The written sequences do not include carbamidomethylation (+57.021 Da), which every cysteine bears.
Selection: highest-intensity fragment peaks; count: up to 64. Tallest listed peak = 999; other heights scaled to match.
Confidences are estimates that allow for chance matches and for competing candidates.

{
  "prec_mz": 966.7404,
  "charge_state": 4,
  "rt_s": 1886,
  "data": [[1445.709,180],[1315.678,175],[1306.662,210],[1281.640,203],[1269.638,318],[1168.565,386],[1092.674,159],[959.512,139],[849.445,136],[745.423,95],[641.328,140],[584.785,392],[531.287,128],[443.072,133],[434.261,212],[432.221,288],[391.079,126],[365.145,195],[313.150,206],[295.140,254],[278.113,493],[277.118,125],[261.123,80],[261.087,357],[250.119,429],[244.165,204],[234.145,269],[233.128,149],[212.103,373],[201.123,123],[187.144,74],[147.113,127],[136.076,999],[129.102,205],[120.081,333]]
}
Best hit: LPTLSHEAFGDIYLFEGELPNTLTTSNNNQLSLSK, probability 60%; alternatively other, probability 40%
Annotated peaks: {"y1": 147.113, "y2": 234.145, "y4": 434.261, "y12": 1306.662, "b8": 849.445, "b11": 1168.565, "b11(2+)": 584.785, "b12": 1281.640, "b12(2+)": 641.328, "y1-H2O": 129.102, "int(LS)": 201.123, "int(PN)": 212.103, "int(FE)": 277.118, "int(PNT-H2O)": 295.140, "int(PNT)": 313.150, "imm. F": 120.081, "imm. Y": 136.076}

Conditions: Proteolysis: trypsin. What were the spectra measured on? Q Exactive.